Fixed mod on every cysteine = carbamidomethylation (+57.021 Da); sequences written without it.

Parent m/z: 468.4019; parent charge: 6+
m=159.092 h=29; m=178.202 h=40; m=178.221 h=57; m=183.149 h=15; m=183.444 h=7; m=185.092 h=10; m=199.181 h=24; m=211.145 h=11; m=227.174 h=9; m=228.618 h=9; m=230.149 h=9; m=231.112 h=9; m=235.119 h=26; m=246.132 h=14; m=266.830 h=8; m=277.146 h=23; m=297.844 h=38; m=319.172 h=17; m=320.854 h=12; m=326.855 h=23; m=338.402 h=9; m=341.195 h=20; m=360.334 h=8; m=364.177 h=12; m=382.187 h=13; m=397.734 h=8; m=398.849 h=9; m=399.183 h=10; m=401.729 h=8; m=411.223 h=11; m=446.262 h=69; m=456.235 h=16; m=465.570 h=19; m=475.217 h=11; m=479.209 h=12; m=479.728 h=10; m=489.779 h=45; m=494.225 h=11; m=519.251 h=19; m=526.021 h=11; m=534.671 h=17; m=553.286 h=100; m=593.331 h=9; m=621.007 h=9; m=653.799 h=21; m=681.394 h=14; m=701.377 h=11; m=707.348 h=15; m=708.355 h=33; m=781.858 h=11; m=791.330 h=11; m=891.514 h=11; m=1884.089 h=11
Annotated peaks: 159.092 Imm-W, 183.149 PL-CO internal, 185.092 SP internal, 211.145 PL internal, 228.618 y4^2, 230.149 TK internal, 235.119 b2, 277.146 y5^2, 297.844 y8^3, 319.172 y3, 326.855 y9^3, 341.195 y6^2, 364.177 b3-H2O, 382.187 b3, 397.734 y7^2, 446.262 y8^2, 456.235 y4, 465.570 prec-NH3^6, 489.779 y9^2, 519.251 b4, 553.286 y5, 891.514 y8
First choice: HPFHWGGHEHSSTTTKSPLKPHGSR 90%
Mods: none | Molecular formula: C124H181N41O35 | Calculated monoisotopic mass: 2804.3644 Da | Precursor mass error: +1.2 ppm | Bonds covered: 10 of 24 | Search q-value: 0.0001 | Measured neutral mass: 2804.368 Da | Order taken from the database: H1-P2, W5-K16, G23-R25

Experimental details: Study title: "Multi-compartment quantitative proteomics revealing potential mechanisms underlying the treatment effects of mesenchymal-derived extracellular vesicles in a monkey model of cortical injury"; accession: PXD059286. The sample was taken from Macaca mulatta. Conditions of this sample: material: depleted plasma; health: cortical injury of primary motor cortex; time: 14 days after injury (before second infusion). Protein digestion was performed with trypsin. Acquired on Orbitrap Fusion Lumos with HCD.